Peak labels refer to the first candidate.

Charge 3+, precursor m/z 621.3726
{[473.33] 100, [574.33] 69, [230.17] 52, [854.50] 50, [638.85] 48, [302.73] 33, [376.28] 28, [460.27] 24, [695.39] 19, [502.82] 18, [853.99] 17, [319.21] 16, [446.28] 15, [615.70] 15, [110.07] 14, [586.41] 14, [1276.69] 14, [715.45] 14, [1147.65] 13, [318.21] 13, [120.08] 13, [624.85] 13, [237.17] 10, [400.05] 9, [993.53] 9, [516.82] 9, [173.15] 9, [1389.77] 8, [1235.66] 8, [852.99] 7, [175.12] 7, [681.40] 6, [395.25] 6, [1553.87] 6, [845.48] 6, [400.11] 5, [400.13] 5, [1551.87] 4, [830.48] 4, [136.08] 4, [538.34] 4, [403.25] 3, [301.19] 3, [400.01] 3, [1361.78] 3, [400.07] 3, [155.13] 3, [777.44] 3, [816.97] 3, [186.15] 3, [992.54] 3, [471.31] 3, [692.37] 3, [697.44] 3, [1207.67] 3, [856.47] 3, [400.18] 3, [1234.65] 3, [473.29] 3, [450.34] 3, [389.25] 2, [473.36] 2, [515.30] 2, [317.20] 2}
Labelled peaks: [(473.33, "y2"), (574.33, "b5 2+"), (230.17, "cleaved tag"), (638.85, "b6 2+"), (376.28, "y1"), (460.27, "b3 2+"), (695.39, "b7 2+"), (615.70, "precursor-NH3 3+"), (586.41, "y3"), (1276.69, "b6"), (715.45, "y4"), (1147.65, "b5"), (237.17, "y2 2+"), (516.82, "b4 2+"), (1389.77, "b7"), (830.48, "y5"), (403.25, "b2 2+"), (1361.78, "a7"), (697.44, "y4-H2O")]
Likeliest peptide: [TMT6plex]-K[TMT6plex]W[Dioxidation]NLDELPK[TMT6plex]
Certainty: probable, 90%
Chemical formula: C77[13C]12H143N16[15N]3O23
Calculated monoisotopic mass: 1861.0918 Da
Explained intensity: 56%
Cleavages seen: 7 of 8
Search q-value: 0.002
Protein's organism: Rattus norvegicus
Precursor neutral mass: 1861.096 Da
Order taken from the database: K1-W2

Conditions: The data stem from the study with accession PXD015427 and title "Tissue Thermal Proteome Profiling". In terms of species, the sample is from Rattus norvegicus. The proteins were cleaved with trypsin. Data were collected with HCD fragmentation on Q Exactive.